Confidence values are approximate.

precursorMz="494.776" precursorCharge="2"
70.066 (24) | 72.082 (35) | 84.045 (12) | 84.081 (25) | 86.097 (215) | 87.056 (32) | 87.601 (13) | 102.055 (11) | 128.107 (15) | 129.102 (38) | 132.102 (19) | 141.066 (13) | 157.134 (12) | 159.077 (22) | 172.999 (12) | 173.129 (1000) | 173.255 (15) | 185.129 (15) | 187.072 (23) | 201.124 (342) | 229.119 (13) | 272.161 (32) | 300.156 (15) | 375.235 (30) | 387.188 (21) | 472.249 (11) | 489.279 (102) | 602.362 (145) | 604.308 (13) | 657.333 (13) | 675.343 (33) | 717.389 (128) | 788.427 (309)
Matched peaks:
173.129	a(2)
201.124	b(2)
788.427	y(7)
86.097	imm L/I
602.362	y(5)
717.389	y(6)
489.279	y(4)
272.161	b(3)
87.056	imm N
375.235	y(3)
187.072	int AD
159.077	int AD-CO
387.188	b(4)
132.102	y(1)
185.129	int LA
300.156	int LAD
229.119	int DL
157.134	int LA-CO
472.249	y(4)-NH3
Top candidate: SLADLNSRL
Match confidence: very high, 99%
PTMs: none; Theoretical neutral mass: 987.5349 Da; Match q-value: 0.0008; From protein: Mitochondrial amidoxime-reducing component 1 (MTARC1, Q5VT66); Protein positions: 220-228; Protein's organism: Homo sapiens; Measured neutral mass: 987.537 Da

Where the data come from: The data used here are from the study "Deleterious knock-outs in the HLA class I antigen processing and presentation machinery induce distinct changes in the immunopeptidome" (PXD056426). The sample derives from Homo sapiens. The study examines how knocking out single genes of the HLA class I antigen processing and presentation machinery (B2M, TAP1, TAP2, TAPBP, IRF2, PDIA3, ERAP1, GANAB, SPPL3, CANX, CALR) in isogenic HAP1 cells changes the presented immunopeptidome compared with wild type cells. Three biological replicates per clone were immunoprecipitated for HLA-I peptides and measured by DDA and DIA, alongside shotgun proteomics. Sample details: strain: HAP1; material: cultured cells; extract: HLA class I immunopeptides (W6/32 immunoprecipitation). The samples were not digested with a protease. Precursors were fragmented using HCD; instrument: Q Exactive HF.